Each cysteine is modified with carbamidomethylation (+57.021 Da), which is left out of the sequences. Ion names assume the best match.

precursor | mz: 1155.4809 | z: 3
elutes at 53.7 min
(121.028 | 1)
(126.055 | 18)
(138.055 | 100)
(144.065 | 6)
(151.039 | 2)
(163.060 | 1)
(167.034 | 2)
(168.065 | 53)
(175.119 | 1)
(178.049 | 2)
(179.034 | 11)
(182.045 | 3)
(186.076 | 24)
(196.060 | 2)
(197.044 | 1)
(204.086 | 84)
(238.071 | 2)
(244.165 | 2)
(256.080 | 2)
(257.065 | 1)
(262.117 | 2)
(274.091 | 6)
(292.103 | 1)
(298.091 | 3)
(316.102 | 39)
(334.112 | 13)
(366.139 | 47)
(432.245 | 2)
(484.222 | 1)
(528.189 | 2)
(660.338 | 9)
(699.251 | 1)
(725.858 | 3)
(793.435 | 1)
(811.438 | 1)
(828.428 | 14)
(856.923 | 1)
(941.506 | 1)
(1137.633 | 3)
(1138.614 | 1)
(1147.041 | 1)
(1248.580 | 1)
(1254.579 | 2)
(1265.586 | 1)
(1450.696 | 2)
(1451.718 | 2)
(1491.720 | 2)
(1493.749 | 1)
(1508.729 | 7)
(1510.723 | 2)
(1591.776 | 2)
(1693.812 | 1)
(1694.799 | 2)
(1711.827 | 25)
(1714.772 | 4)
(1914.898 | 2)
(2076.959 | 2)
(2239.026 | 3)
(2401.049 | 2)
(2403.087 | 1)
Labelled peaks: no ion series assigned
Match: unknown

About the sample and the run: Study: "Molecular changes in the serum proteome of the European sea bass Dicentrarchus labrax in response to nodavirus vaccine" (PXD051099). This sample is of Dicentrarchus labrax origin. The sample: material: blood serum. Protease for the digest: trypsin. MS used: Orbitrap Exploris 480.